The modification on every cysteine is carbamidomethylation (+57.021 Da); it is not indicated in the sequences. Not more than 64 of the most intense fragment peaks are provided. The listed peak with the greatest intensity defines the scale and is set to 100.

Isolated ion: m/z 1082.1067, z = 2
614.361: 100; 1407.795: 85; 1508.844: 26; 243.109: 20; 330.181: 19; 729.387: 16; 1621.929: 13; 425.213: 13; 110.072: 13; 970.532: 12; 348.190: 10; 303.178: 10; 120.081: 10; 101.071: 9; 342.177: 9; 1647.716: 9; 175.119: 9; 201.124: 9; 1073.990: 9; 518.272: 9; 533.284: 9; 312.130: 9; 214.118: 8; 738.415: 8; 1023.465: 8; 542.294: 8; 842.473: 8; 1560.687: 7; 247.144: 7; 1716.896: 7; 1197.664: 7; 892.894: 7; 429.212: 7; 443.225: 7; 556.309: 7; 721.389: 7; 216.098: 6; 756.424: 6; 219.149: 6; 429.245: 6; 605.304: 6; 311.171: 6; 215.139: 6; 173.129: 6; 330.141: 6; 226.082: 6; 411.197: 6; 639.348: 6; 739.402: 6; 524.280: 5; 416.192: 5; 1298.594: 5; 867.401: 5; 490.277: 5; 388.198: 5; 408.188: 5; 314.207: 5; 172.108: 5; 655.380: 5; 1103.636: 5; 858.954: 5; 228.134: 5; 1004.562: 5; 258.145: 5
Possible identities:
1. VNQSLLTPLNLQIDPTIQR (99%)
Explained intensity: 65% | Cleavages seen: 13 of 18 | Precursor neutral mass: 2162.199 Da | Residues the ladder does not order: V1-N2, P8-L9, N10-L11, P15-I17
Ions assigned:
614.361: 100 = y(5); 1407.795: 85 = y(12); 1508.844: 26 = y(13); 243.109: 20 = int NQ; 330.181: 19 = ?; 729.387: 16 = y(6); 1621.929: 13 = y(14); 425.213: 13 = ?; 110.072: 13 = ?; 970.532: 12 = y(8); 348.190: 10 = ?; 303.178: 10 = y(2); 120.081: 10 = ?; 101.071: 9 = immonium Q; 342.177: 9 = b(3); 1647.716: 9 = ?; 175.119: 9 = y(1); 201.124: 9 = int SL; 1073.990: 9 = ?; 518.272: 9 = ?; 533.284: 9 = ?; 312.130: 9 = int NQS-18; 214.118: 8 = b(2); 738.415: 8 = b(7)-18; 1023.465: 8 = ?; 542.294: 8 = b(5); 842.473: 8 = y(7); 1560.687: 7 = ?; 247.144: 7 = ?; 1716.896: 7 = ?; 1197.664: 7 = y(10); 892.894: 7 = ?; 429.212: 7 = b(4); 443.225: 7 = int NQSL; 556.309: 7 = ?; 721.389: 7 = ?; 216.098: 6 = int QS; 756.424: 6 = b(7); 219.149: 6 = ?; 429.245: 6 = ?; 605.304: 6 = ?; 311.171: 6 = ?; 215.139: 6 = int LT; 173.129: 6 = int SL-28; 330.141: 6 = int NQS; 226.082: 6 = ?; 411.197: 6 = b(4)-18; 639.348: 6 = ?; 739.402: 6 = b(7)-17; 524.280: 5 = b(5)-18; 416.192: 5 = ?; 1298.594: 5 = ?; 867.401: 5 = ?; 490.277: 5 = ?; 388.198: 5 = ?; 408.188: 5 = ?; 314.207: 5 = int SLL; 172.108: 5 = ?; 655.380: 5 = b(6); 1103.636: 5 = ?; 858.954: 5 = ?; 228.134: 5 = int LN; 1004.562: 5 = ?; 258.145: 5 = ?

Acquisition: The sample was prepared from Homo sapiens. Sample conditions: material: saliva; clinical group: healthy; fraction: 5. Precursors were fragmented using HCD.